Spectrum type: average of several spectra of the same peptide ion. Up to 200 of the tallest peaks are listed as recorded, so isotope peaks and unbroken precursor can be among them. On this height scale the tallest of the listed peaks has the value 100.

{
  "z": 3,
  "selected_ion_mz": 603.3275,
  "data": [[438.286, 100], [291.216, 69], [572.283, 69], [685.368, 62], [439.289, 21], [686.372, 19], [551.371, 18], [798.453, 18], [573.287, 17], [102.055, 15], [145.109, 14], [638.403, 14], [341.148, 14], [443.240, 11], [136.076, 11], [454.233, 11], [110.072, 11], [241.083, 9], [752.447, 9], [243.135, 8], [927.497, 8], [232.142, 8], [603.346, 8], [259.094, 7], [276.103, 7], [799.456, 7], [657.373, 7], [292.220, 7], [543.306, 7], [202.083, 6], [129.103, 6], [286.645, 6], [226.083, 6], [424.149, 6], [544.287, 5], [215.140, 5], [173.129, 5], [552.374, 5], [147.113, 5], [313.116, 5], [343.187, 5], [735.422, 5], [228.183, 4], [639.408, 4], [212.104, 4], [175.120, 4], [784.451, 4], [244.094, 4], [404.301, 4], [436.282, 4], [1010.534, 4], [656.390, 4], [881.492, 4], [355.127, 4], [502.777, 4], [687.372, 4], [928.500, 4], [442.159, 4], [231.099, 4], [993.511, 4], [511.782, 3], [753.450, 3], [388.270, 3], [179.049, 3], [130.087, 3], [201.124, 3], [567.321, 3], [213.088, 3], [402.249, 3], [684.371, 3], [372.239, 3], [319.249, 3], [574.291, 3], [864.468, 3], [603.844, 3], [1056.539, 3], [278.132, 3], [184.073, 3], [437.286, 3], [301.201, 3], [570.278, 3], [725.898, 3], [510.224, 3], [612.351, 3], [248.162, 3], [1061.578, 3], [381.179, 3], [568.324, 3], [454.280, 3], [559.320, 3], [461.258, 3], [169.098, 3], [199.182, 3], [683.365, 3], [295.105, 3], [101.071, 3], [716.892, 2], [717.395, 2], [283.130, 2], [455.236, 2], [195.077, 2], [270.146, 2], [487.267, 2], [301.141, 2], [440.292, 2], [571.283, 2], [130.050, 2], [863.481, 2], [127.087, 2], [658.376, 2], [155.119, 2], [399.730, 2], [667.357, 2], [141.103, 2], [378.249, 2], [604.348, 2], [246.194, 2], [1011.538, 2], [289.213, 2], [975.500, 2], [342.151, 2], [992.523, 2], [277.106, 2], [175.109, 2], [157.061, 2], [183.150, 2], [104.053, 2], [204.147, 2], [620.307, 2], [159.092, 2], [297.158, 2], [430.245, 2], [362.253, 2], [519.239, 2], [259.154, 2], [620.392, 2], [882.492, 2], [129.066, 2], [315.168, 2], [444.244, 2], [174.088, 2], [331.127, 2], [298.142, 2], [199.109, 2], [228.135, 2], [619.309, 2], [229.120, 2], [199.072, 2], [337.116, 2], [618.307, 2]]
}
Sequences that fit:
1) [iTRAQ4plex]-SPNELIEENSIFK[iTRAQ4plex]	high
Mods: an iTRAQ 4-plex tag on the N-terminus and an iTRAQ 4-plex tag on K13
Formula: C75[13C]6H130N18[15N]2O26
Monoisotopic mass: 1806.9607 Da
Explained intensity: 72%
Residues the ladder does not order: P2-N3
Matched peaks:
* 438.286 = y2
* 291.216 = y1
* 572.283 = b4
* 685.368 = b5
* 439.289 = y2 isotope
* 686.372 = b5 isotope
* 551.371 = y3
* 798.453 = b6
* 573.287 = b4 isotope
* 102.055 = immonium E
* 145.109 = tag ion
* 638.403 = y4
* 341.148 = internal PNE
* 443.240 = b3
* 454.233 = internal PNEL
* 241.083 = internal EE-H2O
* 752.447 = y5
* 243.135 = internal EL
* 927.497 = b7
* 232.142 = b1
* 259.094 = internal EE
* 799.456 = b6 isotope
* 657.373 = a5
* 292.220 = y1 isotope
* 202.083 = internal NS
* 226.083 = internal NE-H2O
* 544.287 = a4
* 215.140 = internal EL-CO
* 173.129 = internal SI-CO
* 552.374 = y3 isotope
* 313.116 = internal ENS-H2O
* 735.422 = y5-NH3
* 639.408 = y4 isotope
* 212.104 = internal PN
* 244.094 = internal NE
* 1010.534 = y7
* 881.492 = y6
* 687.372 = b5 2nd isotope
* 928.500 = b7 isotope
* 231.099 = internal EE-CO
* 993.511 = y7-NH3
* 753.450 = y5 isotope
* 201.124 = internal SI
* 567.321 = internal PNELI
* 574.291 = b4 2nd isotope
* 864.468 = y6-NH3
* 1056.539 = b8
* 184.073 = internal NS-H2O
* 301.201 = a2
* 455.236 = internal PNEL isotope
* 440.292 = y2 2nd isotope
* 863.481 = y6-H2O
* 658.376 = a5 isotope
* 667.357 = b5-H2O
* 1011.538 = y7 isotope
* 342.151 = internal PNE isotope
* 992.523 = y7-H2O
* 204.147 = a1
* 297.158 = internal NSI-H2O
* 620.392 = y4-H2O
* 882.492 = y6 isotope
* 315.168 = internal NSI
* 444.244 = b3 isotope
* 174.088 = internal NS-CO
* 331.127 = internal ENS

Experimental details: The biological source of the sample is Plasmodium falciparum. Fragmentation was done with HCD.